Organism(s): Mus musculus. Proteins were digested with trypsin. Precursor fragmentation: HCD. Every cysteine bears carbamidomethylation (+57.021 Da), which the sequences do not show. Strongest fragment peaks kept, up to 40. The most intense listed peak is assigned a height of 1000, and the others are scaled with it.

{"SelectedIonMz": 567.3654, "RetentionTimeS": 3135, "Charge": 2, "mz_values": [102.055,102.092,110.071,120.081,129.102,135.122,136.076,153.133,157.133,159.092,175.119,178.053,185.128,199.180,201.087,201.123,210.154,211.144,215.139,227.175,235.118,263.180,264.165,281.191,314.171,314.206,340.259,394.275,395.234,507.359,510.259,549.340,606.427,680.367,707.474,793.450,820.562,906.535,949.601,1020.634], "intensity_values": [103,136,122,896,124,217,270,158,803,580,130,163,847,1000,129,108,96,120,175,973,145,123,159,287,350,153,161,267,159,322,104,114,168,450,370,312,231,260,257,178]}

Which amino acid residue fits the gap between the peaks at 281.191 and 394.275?
Difference 113.084, in line with leucine or isoleucine (L/I) (residue mass 113.084).

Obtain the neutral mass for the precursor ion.
Result 1132.716 Da; calc: (m/z − 1.00728) × 2.

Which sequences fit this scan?
LAELTVLLQK[Label:13C(6)]
Confidence: 0.99

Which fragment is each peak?
102.055 (Imm-E), 135.122 (y1-18), 153.133 (y1), 157.133 (a2), 185.128 (b2), 263.180 (y2-18), 264.165 (y2-17), 281.191 (y2), 314.171 (b3), 314.206 (internal LTV), 394.275 (y3), 507.359 (y4), 606.427 (y5), 707.474 (y6), 820.562 (y7), 949.601 (y8), 1020.634 (y9)

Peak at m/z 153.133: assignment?
Peak at m/z 153.133, assigned y1: the last residue (K), charge 1+.